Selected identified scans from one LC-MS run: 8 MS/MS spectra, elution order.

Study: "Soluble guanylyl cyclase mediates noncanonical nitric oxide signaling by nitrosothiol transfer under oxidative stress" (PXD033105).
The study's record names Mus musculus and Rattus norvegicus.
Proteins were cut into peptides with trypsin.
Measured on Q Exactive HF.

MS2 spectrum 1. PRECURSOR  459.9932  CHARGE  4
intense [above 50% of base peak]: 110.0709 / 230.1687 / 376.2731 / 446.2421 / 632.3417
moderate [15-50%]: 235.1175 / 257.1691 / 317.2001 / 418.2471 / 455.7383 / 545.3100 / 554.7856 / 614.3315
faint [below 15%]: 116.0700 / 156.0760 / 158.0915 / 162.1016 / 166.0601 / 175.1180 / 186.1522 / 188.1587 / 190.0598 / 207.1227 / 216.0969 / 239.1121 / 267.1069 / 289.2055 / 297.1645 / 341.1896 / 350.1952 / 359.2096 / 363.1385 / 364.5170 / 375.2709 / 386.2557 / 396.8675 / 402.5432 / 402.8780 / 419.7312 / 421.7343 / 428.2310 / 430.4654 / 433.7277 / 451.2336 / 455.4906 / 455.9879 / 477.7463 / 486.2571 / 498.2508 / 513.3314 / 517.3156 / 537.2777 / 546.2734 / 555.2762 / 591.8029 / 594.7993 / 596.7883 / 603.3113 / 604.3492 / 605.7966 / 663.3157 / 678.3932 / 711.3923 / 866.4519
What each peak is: {"imm. H": 110.0709, "int(PH-CO)": 207.1227, "int(NT)": 216.0969, "intact tag": 230.1687, "int(PH)": 235.1175, "int(HE-CO)": 239.1121, "y2²⁺": 257.1691, "int(HE)": 267.1069, "a1": 289.2055, "b1": 317.2001, "y1": 376.2731, "y8³⁺": 402.5432, "y8³⁺ M+1": 402.8780, "a2": 418.2471, "y5²⁺": 421.7343, "b2-H2O": 428.2310, "b6²⁺": 433.7277, "b2": 446.2421, "p-H2O⁴⁺": 455.4906, "p-NH3⁴⁺": 455.7383, "p-NH3⁴⁺ M+1": 455.9879, "y6-NH3²⁺": 477.7463, "y6²⁺": 486.2571, "b7²⁺": 498.2508, "y2": 513.3314, "a3": 517.3156, "b3": 545.3100, "y7²⁺": 554.7856, "b8²⁺": 555.2762, "y8-NH3²⁺": 594.7993, "b9-H2O²⁺": 596.7883, "y8²⁺": 603.3113, "a4": 604.3492, "b9²⁺": 605.7966, "b4-H2O": 614.3315, "b4": 632.3417, "b6": 866.4519}
Call: (+229.16)-SEVSPHENTNHK(+229.16)
How sure: very high, 99%
Modified residues: a TMT 6/10/11-plex tag on the N-terminus and a TMT 6/10/11-plex tag on K12
Formula: C72[13C]8H127N21[15N]2O26
Backbone bonds with an ion: 11 of 11
Protein: Palmdelphin (Palmd, Q4KM62)
Order not shown by the fragments: none

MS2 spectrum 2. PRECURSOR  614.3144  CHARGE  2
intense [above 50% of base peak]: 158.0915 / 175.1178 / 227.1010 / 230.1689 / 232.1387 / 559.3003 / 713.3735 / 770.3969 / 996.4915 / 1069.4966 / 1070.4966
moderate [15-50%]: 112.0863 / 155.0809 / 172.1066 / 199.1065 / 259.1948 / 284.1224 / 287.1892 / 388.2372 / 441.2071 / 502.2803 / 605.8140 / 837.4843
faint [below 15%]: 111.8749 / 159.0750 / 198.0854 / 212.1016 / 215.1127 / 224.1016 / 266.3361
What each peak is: {"imm. R-NH3": 112.0863, "int(GP)": 155.0809, "y1-NH3": 158.0915, "int(TG)": 159.0750, "y1": 175.1178, "int(PE-CO)": 199.1065, "int(GGP)": 212.1016, "y2-NH3": 215.1127, "int(PE)": 227.1010, "intact tag": 230.1689, "y2": 232.1387, "a1": 259.1948, "int(GPE)": 284.1224, "b1": 287.1892, "b2": 388.2372, "y4-NH3": 441.2071, "b4": 502.2803, "b5": 559.3003, "b7": 713.3735, "b8": 770.3969, "b10": 996.4915}
Call: (+229.16)-GTGGGPGGPEGR
How sure: very high, 99%
Modified residues: a TMT 6/10/11-plex tag on the N-terminus
Formula: C47[13C]4H83N16[15N]O18
Backbone bonds with an ion: 8 of 11
Protein: Solute carrier family 12 member 9 (Slc12a9, Q66HR0)
Order not shown by the fragments: P6-G7, P9-E10

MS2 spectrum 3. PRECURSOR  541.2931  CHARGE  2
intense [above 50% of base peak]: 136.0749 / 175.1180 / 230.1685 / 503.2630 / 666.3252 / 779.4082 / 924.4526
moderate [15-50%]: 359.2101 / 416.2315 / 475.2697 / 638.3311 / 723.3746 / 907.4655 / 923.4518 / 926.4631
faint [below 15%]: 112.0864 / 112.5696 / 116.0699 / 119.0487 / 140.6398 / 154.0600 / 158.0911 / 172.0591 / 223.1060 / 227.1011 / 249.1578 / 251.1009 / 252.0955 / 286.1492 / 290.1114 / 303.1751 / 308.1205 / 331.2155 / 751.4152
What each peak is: {"imm. R-NH3": 112.0864, "imm. Y": 136.0749, "y1-NH3": 158.0911, "y1": 175.1180, "int(SY-CO)": 223.1060, "intact tag": 230.1685, "int(SY)": 251.1009, "y2-NH3": 286.1492, "int(GSY-H2O)": 290.1114, "y2": 303.1751, "int(GSY)": 308.1205, "a1": 331.2155, "b1": 359.2101, "b2": 416.2315, "a3": 475.2697, "b3": 503.2630, "a4": 638.3311, "b4": 666.3252, "y6": 723.3746, "a5": 751.4152, "b5": 779.4082, "b6": 907.4655}
Call: (+229.16)-EGSYIQR
How sure: very high, 99%
Modified residues: a TMT 6/10/11-plex tag on the N-terminus
Formula: C44[13C]4H77N12[15N]O15
Backbone bonds with an ion: 6 of 6
Order not shown by the fragments: none

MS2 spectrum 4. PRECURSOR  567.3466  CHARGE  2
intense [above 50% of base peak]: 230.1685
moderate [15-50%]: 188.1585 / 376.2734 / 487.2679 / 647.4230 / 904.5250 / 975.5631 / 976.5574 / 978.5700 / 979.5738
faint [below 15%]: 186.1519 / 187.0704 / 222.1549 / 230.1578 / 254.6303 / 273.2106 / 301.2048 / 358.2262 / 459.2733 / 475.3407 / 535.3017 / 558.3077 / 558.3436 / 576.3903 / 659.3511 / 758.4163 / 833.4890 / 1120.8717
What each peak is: {"intact tag": 230.1685, "a1": 273.2106, "b1": 301.2048, "b2": 358.2262, "y1": 376.2734, "a3": 459.2733, "y2": 475.3407, "b3": 487.2679, "b4": 558.3077, "p-H2O²⁺": 558.3436, "y3": 576.3903, "y4": 647.4230, "b5": 659.3511, "b6": 758.4163, "y6": 833.4890}
Call: (+229.16)-AGEATVK(+229.16)
How sure: very high, 99%
Modified residues: a TMT 6/10/11-plex tag on the N-terminus and a TMT 6/10/11-plex tag on K7
Formula: C44[13C]8H90N10[15N]2O15
Backbone bonds with an ion: 6 of 6
Order not shown by the fragments: none

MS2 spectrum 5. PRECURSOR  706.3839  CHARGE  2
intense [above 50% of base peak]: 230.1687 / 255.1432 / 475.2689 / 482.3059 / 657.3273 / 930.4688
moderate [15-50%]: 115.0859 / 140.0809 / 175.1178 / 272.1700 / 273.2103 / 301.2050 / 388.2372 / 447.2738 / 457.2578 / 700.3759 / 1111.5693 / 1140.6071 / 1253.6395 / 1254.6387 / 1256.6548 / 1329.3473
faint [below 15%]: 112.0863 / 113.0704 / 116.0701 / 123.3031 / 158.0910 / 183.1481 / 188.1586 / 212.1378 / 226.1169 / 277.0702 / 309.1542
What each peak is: {"imm. R-NH3": 112.0863, "y1-NH3": 158.0910, "y1": 175.1178, "int(PQ)": 226.1169, "intact tag": 230.1687, "y2-NH3": 255.1432, "y2": 272.1700, "a1": 273.2103, "b1": 301.2050, "b2": 388.2372, "a3": 447.2738, "b3-H2O": 457.2578, "b3": 475.2689, "y4": 482.3059, "b5": 700.3759, "b7": 930.4688, "y10": 1111.5693, "b9": 1140.6071}
Call: (+229.16)-ASSPQTEPLPR
How sure: high, 90%
Modified residues: a TMT 6/10/11-plex tag on the N-terminus
Formula: C58[13C]4H103N16[15N]O20
Backbone bonds with an ion: 7 of 10
Order not shown by the fragments: P4-Q5, T6-E7, P8-L9

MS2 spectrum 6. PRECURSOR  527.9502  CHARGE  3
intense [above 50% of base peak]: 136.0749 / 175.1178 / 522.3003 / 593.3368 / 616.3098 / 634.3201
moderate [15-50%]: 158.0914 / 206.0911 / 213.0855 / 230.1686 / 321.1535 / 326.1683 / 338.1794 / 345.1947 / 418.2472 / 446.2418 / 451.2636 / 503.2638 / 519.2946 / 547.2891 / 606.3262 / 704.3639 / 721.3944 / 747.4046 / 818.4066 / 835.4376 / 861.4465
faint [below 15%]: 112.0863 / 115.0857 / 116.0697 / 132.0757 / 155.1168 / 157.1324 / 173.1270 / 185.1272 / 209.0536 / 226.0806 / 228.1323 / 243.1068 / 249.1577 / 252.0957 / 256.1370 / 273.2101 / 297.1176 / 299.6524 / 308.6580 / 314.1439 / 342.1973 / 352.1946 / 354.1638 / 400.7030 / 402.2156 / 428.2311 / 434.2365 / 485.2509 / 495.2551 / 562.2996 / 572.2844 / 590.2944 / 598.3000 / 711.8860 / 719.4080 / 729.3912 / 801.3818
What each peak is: {"imm. R-NH3": 112.0863, "imm. Y": 136.0749, "int(AL-CO)": 157.1324, "y1-NH3": 158.0914, "y1": 175.1178, "int(AL)": 185.1272, "int(LN)": 228.1323, "intact tag": 230.1686, "int(NQ)": 243.1068, "int(NQA)": 314.1439, "y2-NH3": 321.1535, "y2": 338.1794, "b1": 345.1947, "a2": 418.2472, "b2-H2O": 428.2311, "y3-NH3": 434.2365, "b2": 446.2418, "y3": 451.2636, "a3": 519.2946, "y4": 522.3003, "b3": 547.2891, "y5": 593.3368, "a4": 606.3262, "b4-H2O": 616.3098, "b4": 634.3201, "y6-NH3": 704.3639, "a5": 719.4080, "y6": 721.3944, "b5-H2O": 729.3912, "b5": 747.4046, "y7-NH3": 818.4066, "y7": 835.4376, "b6": 861.4465}
Call: (+229.16)-DTTSLNQAALYR
How sure: very high, 99%
Modified residues: a TMT 6/10/11-plex tag on the N-terminus
Formula: C65[13C]4H113N18[15N]O23
Backbone bonds with an ion: 11 of 11
Protein: Peroxisomal multifunctional enzyme type 2 (Hsd17b4, P97852)
Order not shown by the fragments: none

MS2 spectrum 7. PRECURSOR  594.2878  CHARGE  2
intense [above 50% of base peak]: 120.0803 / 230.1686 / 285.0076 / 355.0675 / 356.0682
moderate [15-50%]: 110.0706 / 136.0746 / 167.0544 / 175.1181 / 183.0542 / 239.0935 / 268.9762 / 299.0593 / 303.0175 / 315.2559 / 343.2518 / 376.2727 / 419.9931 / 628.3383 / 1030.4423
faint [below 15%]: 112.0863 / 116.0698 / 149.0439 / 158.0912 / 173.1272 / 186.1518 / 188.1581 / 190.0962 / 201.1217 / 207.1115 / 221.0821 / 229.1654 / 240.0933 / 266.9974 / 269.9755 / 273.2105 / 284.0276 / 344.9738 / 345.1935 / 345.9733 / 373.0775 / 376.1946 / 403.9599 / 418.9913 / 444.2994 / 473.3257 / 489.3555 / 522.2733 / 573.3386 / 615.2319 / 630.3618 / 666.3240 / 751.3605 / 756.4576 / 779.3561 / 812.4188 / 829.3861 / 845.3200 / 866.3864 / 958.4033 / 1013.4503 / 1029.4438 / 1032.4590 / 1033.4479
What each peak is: {"imm. R-NH3": 112.0863, "imm. F": 120.0803, "y1-NH3": 158.0912, "y1": 175.1181, "intact tag": 230.1686, "a1": 315.2559, "b1": 343.2518, "b2": 444.2994, "b3": 573.3386, "y5": 615.2319, "b4": 630.3618, "a5": 751.3605, "b5": 779.3561, "y7": 845.3200, "b6": 866.3864, "b7": 1013.4503}
Call: (+229.16)-LTEGC(+45.99)SFR
How sure: very high, 99%
Modified residues: a TMT 6/10/11-plex tag on the N-terminus and methylthio (MMTS) blocking on C5
Formula: C47[13C]4H83N12[15N]O15S2
Backbone bonds with an ion: 7 of 7
Order not shown by the fragments: none

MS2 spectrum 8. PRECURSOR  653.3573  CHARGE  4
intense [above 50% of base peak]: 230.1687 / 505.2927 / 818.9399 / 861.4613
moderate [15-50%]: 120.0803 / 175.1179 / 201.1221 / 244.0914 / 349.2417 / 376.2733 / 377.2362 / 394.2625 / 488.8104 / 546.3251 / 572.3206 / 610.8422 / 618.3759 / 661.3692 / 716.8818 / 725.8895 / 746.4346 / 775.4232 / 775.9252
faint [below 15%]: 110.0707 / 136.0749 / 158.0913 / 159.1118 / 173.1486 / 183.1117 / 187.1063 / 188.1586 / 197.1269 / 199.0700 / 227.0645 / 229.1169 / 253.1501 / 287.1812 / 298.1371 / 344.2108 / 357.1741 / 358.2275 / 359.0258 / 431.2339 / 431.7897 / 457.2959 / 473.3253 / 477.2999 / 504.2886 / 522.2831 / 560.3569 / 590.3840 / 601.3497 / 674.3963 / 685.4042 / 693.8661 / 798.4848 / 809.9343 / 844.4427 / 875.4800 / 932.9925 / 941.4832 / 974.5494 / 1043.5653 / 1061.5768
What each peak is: {"imm. F": 120.0803, "int(SV-CO)": 159.1118, "int(IS-H2O)": 183.1117, "int(SV)": 187.1063, "int(IS)": 201.1221, "int(DI)": 229.1169, "intact tag": 230.1687, "int(QD)": 244.0914, "a1": 349.2417, "int(IQD)": 357.1741, "y1": 376.2733, "b1": 377.2362, "y3²⁺": 431.7897, "a2": 477.2999, "y4²⁺": 488.8104, "b2": 505.2927, "y5²⁺": 546.3251, "a3": 590.3840, "b3-NH3": 601.3497, "y6²⁺": 610.8422, "b3": 618.3759, "y7²⁺": 661.3692, "y8-H2O²⁺": 716.8818, "y8²⁺": 725.8895, "b4": 746.4346, "y9²⁺": 775.4232, "y9²⁺ M+1": 775.9252, "y10-H2O²⁺": 809.9343, "y10²⁺": 818.9399, "b5-NH3": 844.4427, "b5": 861.4613, "y11²⁺": 875.4800, "y12²⁺": 932.9925, "b6": 974.5494, "b7-H2O": 1043.5653, "b7": 1061.5768}
Call: (+229.16)-FQIQDISVETEDNK(+229.16)EK(+229.16)
How sure: very high, 99%
Modified residues: a TMT 6/10/11-plex tag on the N-terminus, a TMT 6/10/11-plex tag on K14 and a TMT 6/10/11-plex tag on K16
Formula: C106[13C]12H191N24[15N]3O38
Backbone bonds with an ion: 14 of 15
Order not shown by the fragments: K14-E15